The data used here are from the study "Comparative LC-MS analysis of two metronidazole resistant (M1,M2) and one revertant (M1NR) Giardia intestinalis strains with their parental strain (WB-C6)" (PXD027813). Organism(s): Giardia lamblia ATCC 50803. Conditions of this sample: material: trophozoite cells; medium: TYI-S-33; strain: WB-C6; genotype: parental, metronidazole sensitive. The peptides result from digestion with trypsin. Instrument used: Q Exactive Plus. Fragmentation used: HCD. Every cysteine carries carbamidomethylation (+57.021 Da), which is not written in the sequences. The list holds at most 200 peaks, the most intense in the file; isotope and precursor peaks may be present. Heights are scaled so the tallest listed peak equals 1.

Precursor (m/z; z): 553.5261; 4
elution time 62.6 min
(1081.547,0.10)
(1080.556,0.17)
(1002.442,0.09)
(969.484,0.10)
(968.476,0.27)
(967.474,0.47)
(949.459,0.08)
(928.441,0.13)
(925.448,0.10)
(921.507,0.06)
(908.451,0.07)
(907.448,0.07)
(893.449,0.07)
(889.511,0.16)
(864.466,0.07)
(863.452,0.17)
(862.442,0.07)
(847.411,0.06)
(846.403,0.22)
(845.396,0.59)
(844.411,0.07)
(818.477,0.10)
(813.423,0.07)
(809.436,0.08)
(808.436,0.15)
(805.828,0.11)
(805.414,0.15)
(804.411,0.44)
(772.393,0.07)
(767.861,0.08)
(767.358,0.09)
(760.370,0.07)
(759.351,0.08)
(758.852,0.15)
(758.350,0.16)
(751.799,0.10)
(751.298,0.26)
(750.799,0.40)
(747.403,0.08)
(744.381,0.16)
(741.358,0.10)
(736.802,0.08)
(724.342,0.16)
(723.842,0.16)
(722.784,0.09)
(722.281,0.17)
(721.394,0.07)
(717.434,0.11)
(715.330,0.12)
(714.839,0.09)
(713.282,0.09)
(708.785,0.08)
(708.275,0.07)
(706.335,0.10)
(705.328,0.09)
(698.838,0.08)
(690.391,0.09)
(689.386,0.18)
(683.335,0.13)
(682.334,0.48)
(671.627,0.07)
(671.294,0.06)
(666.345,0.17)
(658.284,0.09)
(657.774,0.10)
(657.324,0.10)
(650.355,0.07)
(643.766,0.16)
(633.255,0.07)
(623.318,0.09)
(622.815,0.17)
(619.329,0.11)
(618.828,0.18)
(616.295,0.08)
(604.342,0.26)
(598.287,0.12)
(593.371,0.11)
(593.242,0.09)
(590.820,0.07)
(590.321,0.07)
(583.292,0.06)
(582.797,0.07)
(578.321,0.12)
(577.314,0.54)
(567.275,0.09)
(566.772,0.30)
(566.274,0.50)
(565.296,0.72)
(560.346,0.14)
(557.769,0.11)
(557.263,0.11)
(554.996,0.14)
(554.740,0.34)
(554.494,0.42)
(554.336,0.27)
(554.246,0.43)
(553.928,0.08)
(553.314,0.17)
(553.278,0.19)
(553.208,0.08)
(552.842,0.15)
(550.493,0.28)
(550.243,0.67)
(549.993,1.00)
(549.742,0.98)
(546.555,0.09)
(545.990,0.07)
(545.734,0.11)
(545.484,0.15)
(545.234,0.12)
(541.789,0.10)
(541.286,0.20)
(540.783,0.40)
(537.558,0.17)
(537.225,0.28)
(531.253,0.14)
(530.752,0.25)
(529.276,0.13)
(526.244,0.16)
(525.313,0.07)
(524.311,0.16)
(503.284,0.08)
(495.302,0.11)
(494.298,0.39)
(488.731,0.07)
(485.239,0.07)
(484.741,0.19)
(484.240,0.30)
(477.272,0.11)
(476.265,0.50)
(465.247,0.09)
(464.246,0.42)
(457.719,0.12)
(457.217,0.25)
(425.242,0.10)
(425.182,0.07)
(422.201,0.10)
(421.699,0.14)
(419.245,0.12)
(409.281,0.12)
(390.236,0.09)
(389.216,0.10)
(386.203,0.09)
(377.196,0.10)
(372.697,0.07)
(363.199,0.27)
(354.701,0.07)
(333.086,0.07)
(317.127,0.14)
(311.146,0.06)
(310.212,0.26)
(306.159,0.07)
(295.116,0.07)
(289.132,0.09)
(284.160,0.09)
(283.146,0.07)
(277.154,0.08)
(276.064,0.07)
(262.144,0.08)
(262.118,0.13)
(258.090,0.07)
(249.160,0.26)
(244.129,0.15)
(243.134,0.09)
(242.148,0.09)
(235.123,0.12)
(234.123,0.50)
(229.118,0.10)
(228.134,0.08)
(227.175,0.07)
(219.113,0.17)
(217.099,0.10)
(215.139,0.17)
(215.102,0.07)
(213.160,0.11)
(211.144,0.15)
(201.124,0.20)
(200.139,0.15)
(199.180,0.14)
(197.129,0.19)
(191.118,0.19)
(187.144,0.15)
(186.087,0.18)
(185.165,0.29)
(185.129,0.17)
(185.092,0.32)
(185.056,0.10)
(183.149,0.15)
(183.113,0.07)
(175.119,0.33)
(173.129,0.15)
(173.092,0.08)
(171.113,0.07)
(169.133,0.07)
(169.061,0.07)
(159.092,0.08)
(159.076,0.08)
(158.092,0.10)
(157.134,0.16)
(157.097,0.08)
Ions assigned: y1 +R (175.119), y3 +TS (363.199), y4 +T (464.246), y5 +T (565.296), y5(2+) (283.146), y9 (967.474), y9(2+) (484.240), y10 +L (1080.556), y10(2+) (540.783), b2 +HP (235.123), b6 (705.328), b7(2+) +H (421.699), b8(2+) +A (457.217), b9(2+) +F (530.752), b10(2+) +A (566.274), b11(2+) +L (622.815), b13(2+) +SD (723.842), b14(2+) +S (767.358), y1-NH3 (158.092), y7-H2O (747.403), y9-H2O (949.459), b10-H2O(2+) (557.263), b12-H2O(2+) (657.324), b13-H2O(2+) (714.839), b13-NH3(2+) (715.330), b14-H2O(2+) (758.350), b7(2+) M+1 (422.201), b8(2+) M+1 (457.719), y4 M+1 (465.247), y9(2+) M+1 (484.741), y9(2+) M+2 (485.239), b9(2+) M+1 (531.253), y10(2+) M+1 (541.286), y10(2+) M+2 (541.789), b10-H2O(2+) M+1 (557.769), b10(2+) M+1 (566.772), b10(2+) M+2 (567.275), b11(2+) M+1 (623.318), b13(2+) M+1 (724.342), b14-H2O(2+) M+1 (758.852), b14-H2O(2+) M+2 (759.351), b14(2+) M+1 (767.861), y9 M+1 (968.476), y9 M+2 (969.484)
Putative peptide: HPQDLNHAFALSDSLTTTSR
Probability correct: 0.98
PTMs: none
Elemental formula: C94H147N29O33
Calculated mass: 2210.0716 Da
Mass error: +1.7 ppm
Bonds covered: 13 of 19
Protein match: Uncharacterized protein (GL50803_0015918, A8BST0)
Position in protein: 65-84
Taxon: Giardia intestinalis
Neutral mass: 2210.075 Da
Residues whose order the peaks leave open: H1-P2, Q3-N6, S12-D13, T18-S19